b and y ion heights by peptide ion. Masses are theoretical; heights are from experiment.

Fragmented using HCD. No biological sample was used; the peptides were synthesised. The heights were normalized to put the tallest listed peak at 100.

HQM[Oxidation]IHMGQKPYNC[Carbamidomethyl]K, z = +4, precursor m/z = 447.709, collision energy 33
147.113 [32%] (y1)
266.125 [33%] (b2)
307.143 [35%] (y2)
332.155 [47%] (b5++)
341.155 [58%] (y5++)
397.675 [14%] (b6++)
413.160 [15%] (b3)
421.186 [45%] (y3)
421.530 [12%] (y10+++)
426.186 [21%] (b7++)
490.215 [21%] (b8++)
497.742 [24%] (y8++)
526.244 [28%] (b4)
554.263 [15%] (b9++)
584.250 [50%] (y4)
631.792 [17%] (y10++)
663.303 [22%] (b5)
681.302 [100%] (y5)
688.334 [7%] (y11++)
809.397 [10%] (y6)

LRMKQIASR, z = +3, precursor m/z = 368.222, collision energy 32
175.119 [67%] (y1)
262.151 [23%] (y2)
265.168 [3%] (b4++)
270.192 [34%] (b2)
329.197 [21%] (b5++)
333.188 [100%] (y3)
401.233 [15%] (b3)
446.272 [67%] (y4)
495.287 [4%] (y8++)
529.328 [48%] (b4)
574.331 [10%] (y5)
657.386 [12%] (b5)

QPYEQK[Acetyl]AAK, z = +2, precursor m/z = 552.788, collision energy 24
147.113 [44%] (y1)
218.150 [45%] (y2)
226.119 [1%] (b2)
289.187 [53%] (y3)
358.701 [5%] (y6++)
440.232 [100%] (y7++)
459.293 [66%] (y4)
488.759 [19%] (y8++)
518.225 [7%] (b4)
587.351 [95%] (y5)
646.283 [7%] (b5)
716.394 [70%] (y6)
879.457 [73%] (y7)
958.463 [2%] (b8)
976.510 [2%] (y8)